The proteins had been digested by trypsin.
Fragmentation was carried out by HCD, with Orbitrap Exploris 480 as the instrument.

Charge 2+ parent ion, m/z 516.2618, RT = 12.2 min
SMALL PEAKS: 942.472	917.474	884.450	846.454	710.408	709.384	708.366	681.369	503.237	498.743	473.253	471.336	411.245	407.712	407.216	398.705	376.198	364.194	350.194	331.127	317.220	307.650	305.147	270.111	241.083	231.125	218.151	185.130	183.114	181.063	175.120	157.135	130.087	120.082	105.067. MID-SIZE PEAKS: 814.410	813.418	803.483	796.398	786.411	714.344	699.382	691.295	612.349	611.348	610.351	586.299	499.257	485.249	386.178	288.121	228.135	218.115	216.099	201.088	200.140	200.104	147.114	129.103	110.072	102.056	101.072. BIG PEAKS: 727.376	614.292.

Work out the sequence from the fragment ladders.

The neutral mass calculated from the precursor m/z 516.2618 and charge 2+ is 1030.509 Da.

The b-ion series, read from the N-terminus, with a start of 1.007 (one proton):
b(n) 386.178: +385.171 = a gap of unknown composition
b(n) 485.249: +99.071 = V
b(n) 614.292: +129.043 = E
b(n) 727.376: +113.084 = L/I
b(n) 814.410: +87.034 = S
b(n) 942.472: +128.062 = Q
From the last b ion to the whole peptide (MH+ - H2O): 71.03 = A

These singly charged ions give only part of the sequence: {385.171}VELSQA. L = Leu or Ile.

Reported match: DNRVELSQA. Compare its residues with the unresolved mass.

- DNR: calculated 385.171, observed 385.171
The whole peptide comes to 1030.504 Da, against 1030.509 measured.

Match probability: 0.99
Ions assigned: 101.07: imm. Q; 102.06: imm. E; 200.10: y2-H2O; 201.09: y2-NH3; 216.10: int. SQ; 218.12: y2; 288.12: y3-NH3; 305.15: y3; 307.65: b5^2; 364.19: b6^2; 386.18: b3; 398.71: b7-H2O^2; 407.71: b7^2; 485.25: b4; 586.30: a5; 614.29: b5; 699.38: a6; 727.38: b6; 786.41: a7; 796.40: b7-H2O; 814.41: b7; 942.47: b8